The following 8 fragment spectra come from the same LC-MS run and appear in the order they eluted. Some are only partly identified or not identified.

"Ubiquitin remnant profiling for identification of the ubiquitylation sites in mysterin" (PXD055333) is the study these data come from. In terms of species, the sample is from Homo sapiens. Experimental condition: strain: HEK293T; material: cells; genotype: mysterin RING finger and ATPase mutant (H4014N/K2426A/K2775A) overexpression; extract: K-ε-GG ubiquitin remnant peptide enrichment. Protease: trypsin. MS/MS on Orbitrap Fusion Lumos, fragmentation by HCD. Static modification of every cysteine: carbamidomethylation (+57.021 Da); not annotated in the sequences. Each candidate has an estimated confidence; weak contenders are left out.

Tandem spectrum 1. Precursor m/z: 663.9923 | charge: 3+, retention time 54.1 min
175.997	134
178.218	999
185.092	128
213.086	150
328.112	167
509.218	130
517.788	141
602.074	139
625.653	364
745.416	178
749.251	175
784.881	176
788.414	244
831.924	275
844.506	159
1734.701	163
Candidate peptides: {"DPDSGLEHSAHVLEK[GG]GGK": "55%", "DPDSGLEHSAHVLEKGGK[GG]": "5%"}
Same sequence; the site is what is uncertain.
Precursor neutral mass: 1988.955 Da
Identified fragments, taking the likeliest candidate:
- y15(2+), 831.924
- y14(2+), 788.414
- y6, 745.416
- b3, 328.112
- b2, 213.086
- y9-H2O(2+), 517.788
- a2, 185.092

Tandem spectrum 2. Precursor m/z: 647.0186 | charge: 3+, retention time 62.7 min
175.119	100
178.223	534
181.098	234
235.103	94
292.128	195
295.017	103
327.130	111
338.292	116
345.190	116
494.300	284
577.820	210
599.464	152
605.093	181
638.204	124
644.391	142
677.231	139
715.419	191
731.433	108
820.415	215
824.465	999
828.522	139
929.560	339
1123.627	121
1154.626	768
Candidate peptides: {"YQPPTVVPGGDLAK[GG]VQR": "90%"}
Precursor mass error: +0.9 ppm
Matched intensity: 52%
Bonds covered: 5 of 16
Precursor neutral mass: 1938.034 Da
Cleavage: one end was not made by the enzyme
Identified fragments:
- y15(2+), 824.465
- y10, 1154.626
- PPTVV internal, 494.300
- y10(2+), 577.820
- b2, 292.128
- y5, 715.419
- y4, 644.391
- PGGD internal, 327.130
- y1, 175.119

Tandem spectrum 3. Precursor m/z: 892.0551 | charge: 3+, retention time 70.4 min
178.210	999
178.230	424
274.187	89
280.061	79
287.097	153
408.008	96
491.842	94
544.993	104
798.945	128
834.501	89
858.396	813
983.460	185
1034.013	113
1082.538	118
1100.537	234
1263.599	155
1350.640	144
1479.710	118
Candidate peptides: {"N[Deamidated]GNYCVLQMDQSYK[GG]PDENEVR": "65%", "NGN[Deamidated]YCVLQMDQSYK[GG]PDENEVR": "25%"}
Precursor neutral mass: 2673.143 Da
Identified fragments, taking the likeliest candidate:
- y7, 858.396
- y8, 1100.537
- y15(2+), 983.460
- y9, 1263.599
- b3, 287.097
- y10, 1350.640
- y8-H2O, 1082.538
- y2, 274.187

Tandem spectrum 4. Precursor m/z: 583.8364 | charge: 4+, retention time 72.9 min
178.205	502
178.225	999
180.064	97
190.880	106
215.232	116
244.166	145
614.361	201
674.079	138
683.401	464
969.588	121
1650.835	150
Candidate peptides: {"VVVQVLAEEPEAVLK[GG]GAK[GG]PK": "35%"}
Precursor neutral mass: 2331.316 Da
Identified fragments:
- y11(2+), 683.401
- y5, 614.361
- y2, 244.166
- y7, 969.588

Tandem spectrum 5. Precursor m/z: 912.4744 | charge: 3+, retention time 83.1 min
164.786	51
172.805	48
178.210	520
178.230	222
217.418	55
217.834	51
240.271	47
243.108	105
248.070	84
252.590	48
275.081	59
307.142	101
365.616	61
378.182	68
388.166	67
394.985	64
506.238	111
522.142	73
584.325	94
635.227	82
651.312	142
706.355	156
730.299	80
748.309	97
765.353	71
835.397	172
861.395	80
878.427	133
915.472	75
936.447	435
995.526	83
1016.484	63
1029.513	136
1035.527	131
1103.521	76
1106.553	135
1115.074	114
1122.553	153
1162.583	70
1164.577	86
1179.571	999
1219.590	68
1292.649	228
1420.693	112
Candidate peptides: {"KACN[Deamidated]CLLLKVNQIGSVTESIQACK": "70%", "KACNCLLLKVNQIGSVTESIQACK at M+1": "15%"}
A deamidated peptide is hard to tell from a heavier isotope of the unmodified one.
Precursor neutral mass: 2734.401 Da
Identified fragments, taking the likeliest candidate:
- y11, 1179.571
- y8, 936.447
- y12, 1292.649
- y7, 835.397
- y6, 706.355
- y10, 1122.553
- y9, 1035.527
- y13, 1420.693
- y4, 506.238
- NQ internal, 243.108
- y2, 307.142
- b6, 748.309
- b5, 635.227
- b7, 861.395
- b6-H2O, 730.299
- y3, 378.182

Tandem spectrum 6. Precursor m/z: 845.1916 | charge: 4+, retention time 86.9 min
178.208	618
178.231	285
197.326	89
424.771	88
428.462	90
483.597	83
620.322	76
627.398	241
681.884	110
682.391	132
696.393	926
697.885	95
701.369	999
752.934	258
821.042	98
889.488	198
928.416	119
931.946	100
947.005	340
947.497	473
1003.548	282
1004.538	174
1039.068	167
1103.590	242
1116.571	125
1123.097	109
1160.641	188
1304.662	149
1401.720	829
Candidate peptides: {"K[GG]DGNASGTTLLEALDCILPPTRPTDK[GG]PLR": "35%"}
Precursor neutral mass: 3376.737 Da
Identified fragments:
- y11(2+), 696.393
- y15(2+), 947.005
- y16(2+), 1003.548
- y12(2+), 752.934
- y18(2+), 1103.590
- y4, 627.398
- y14(2+), 889.488
- y17(2+), 1039.068
- b9-H2O, 928.416

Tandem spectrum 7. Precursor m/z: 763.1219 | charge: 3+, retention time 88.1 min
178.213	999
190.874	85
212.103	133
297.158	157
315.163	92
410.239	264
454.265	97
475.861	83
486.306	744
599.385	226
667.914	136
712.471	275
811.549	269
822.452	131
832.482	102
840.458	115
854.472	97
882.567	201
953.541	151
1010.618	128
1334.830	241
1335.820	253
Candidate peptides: {"GGVTIAQGGVLPNIQAVLLPK[GG]K": "90%"}
Precursor mass error: +0.7 ppm
Matched intensity: 66%
Bonds covered: 9 of 21
Precursor neutral mass: 2286.344 Da
Cleavage: one end was not made by the enzyme
Identified fragments:
- y3, 486.306
- y5, 712.471
- y6, 811.549
- b5-H2O, 410.239
- y11, 1334.830
- y4, 599.385
- y7, 882.567
- b4-H2O, 297.158
- b11, 953.541
- y11(2+), 667.914
- PN internal, 212.103
- b10-H2O, 822.452
- y8, 1010.618
- b10, 840.458
- b4, 315.163

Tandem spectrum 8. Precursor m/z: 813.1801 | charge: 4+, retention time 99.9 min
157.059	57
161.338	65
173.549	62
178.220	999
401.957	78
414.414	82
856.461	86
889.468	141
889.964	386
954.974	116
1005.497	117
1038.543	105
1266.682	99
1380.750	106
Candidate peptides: {"LNSNTQVVLLSATMPSDVLEVTK[GG]K[GG]FMR": "30%"}
Precursor neutral mass: 3248.691 Da
Identified fragments:
- y13(2+), 889.468
- y15(2+), 1005.497
- y14(2+), 954.974
- y6, 1038.543
- y8, 1266.682
- b8, 856.461